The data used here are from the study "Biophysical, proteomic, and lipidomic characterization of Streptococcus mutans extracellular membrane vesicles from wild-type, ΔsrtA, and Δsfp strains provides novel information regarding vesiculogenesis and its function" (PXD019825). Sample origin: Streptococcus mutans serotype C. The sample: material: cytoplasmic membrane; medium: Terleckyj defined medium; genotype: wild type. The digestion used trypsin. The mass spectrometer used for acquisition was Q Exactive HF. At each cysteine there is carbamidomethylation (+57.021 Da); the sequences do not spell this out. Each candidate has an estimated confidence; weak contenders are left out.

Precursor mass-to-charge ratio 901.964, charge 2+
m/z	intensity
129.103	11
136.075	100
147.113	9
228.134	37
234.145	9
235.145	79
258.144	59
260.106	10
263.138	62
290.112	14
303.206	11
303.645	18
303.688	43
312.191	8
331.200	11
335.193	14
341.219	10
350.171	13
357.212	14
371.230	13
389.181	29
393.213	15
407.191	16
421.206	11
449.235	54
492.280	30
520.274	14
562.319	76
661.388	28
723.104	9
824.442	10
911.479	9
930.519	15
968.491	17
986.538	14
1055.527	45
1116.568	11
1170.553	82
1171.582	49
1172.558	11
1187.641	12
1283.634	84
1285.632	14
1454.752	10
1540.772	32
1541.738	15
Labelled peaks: 147.11 = y1, 234.15 = y2, 335.19 = y3, 449.24 = y4, 562.32 = y5, 661.39 = y6, 824.44 = y7, 911.48 = y8, 968.49 = y9, 1055.53 = y10, 1170.55 = y11, 1283.63 = y12, 1540.77 = y15, 263.14 = b2, 350.17 = b3, 407.19 = b4, 520.27 = b5, 129.10 = y1-H2O, 389.18 = b4-H2O, 235.15 = a2, 492.28 = a5, 228.13 = LN internal, 258.14 = SGI internal, 371.23 = SGIL internal, 421.21 = YSGI internal, 136.08 = Imm-Y
Candidate: VYSGILN(+0.98)SGSYVLNTSK 0.99
PTMs: deamidation on N7
Molecular formula: C80H127N19O28
Monoisotopic mass: 1801.9098 Da
Intensity explained: 75%
Bond coverage: 15 of 16
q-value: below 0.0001
Taxon: Streptococcus mutans
Order taken from the database: V1-Y2